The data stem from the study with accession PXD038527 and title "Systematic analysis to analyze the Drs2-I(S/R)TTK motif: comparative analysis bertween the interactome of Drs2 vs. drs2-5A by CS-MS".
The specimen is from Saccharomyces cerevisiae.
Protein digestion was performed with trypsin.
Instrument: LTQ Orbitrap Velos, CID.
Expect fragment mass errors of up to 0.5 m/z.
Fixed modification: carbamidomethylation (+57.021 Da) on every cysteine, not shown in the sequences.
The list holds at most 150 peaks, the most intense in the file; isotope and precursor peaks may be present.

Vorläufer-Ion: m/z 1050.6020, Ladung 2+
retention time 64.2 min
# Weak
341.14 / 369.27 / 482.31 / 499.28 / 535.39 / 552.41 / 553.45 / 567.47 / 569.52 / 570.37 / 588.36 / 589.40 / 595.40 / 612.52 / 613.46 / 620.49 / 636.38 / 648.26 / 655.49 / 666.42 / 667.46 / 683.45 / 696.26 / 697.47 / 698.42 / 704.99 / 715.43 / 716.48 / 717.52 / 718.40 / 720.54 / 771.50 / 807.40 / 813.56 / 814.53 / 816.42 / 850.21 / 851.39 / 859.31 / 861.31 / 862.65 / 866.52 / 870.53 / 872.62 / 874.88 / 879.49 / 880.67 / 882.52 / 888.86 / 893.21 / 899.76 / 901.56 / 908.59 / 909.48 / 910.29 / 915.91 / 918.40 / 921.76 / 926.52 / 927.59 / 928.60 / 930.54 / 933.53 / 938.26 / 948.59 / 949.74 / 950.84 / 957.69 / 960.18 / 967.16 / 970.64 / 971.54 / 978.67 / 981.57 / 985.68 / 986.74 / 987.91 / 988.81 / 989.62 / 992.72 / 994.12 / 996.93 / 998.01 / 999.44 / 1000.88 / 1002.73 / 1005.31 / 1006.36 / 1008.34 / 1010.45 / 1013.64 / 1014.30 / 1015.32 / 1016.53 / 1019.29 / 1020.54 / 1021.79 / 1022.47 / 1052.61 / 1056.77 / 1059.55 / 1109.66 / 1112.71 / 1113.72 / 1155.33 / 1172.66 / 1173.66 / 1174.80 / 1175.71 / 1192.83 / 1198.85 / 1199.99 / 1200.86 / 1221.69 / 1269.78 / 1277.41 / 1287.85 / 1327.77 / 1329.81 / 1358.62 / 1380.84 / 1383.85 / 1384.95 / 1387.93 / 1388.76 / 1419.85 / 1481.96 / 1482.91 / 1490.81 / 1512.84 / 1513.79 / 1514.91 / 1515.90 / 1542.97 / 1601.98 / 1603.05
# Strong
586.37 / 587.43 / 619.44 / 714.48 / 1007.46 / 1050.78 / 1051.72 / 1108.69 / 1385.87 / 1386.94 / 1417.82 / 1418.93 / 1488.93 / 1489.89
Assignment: IISNAIAPVITVTSTPLFDK, 99%
Chemical formula: C97H162N22O29
Mass error: +0.8 ppm
Matched intensity: 38%
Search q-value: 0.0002
Source protein: Trafficking protein particle complex III-specific subunit 85 (TRS85, P46944)
Organism: Saccharomyces cerevisiae
Neutral mass: 2099.189 Da
Fragment assignments: y5 619.44, y6 720.54, y7 807.40, y8 908.59, y9 1007.46, y10 1108.69, y11 1221.69, y13 1417.82, y14 1488.93, y15 1601.98, b5 499.28, b6 612.52, b7 683.45, b9 879.49, b10 992.72, b12 1192.83, b14 1380.84, b15 1481.96, y9-H2O 989.62, b5-NH3 482.31, b6-NH3 595.40, b7-NH3 666.42, b9-NH3 862.65, b12-H2O 1174.80, a7 655.49, y5 M+1 620.49, b7-NH3 M+1 667.46, y8 M+1 909.48, y9 M+1 1008.34, y10 M+1 1109.66, y13 M+1 1418.93, b15 M+1 1482.91, y14 M+1 1489.89, y15 M+1 1603.05